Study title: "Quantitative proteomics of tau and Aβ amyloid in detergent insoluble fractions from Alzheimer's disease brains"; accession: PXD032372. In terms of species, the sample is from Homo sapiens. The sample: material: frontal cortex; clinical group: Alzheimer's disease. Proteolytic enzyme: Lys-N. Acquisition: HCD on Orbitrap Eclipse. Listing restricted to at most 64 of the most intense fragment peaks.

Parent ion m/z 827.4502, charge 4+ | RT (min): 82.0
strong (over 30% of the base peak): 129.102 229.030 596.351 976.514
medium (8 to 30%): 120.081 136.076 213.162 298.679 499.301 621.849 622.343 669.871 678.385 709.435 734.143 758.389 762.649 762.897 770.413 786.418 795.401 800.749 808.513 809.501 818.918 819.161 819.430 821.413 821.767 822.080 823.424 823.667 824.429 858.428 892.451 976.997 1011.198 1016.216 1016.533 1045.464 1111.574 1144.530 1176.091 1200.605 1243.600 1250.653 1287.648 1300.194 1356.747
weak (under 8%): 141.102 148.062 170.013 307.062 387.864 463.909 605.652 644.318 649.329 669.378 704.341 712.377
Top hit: KAAVKGYLGPEQLPDC(cam)LKGC(cam)DVVVIPAGVPR
Probability correct: 0.90
Molecular formula: C147H244N40O42S2
Calculated monoisotopic mass: 3305.7628 Da
Mass error: +2.7 ppm
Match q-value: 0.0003
Protein match: Malate dehydrogenase, mitochondrial (MDH2, P40926)
Location: 74-104
Organism: Homo sapiens
Measured neutral mass: 3305.772 Da
Stretches of unproven order: K1-Q12, P14-K18, G19-V22, A27-R31
Ions assigned: Imm-Y at 136.076; y6++ at 298.679; y5 at 499.301; y6 at 596.351; b12++ at 621.849; b13-H2O++ at 669.378; y13++ at 669.871; b13++ at 678.385; y7 at 709.435; b22+++ at 800.749; y8 at 808.513; y18++ at 976.514; b22++ at 1200.605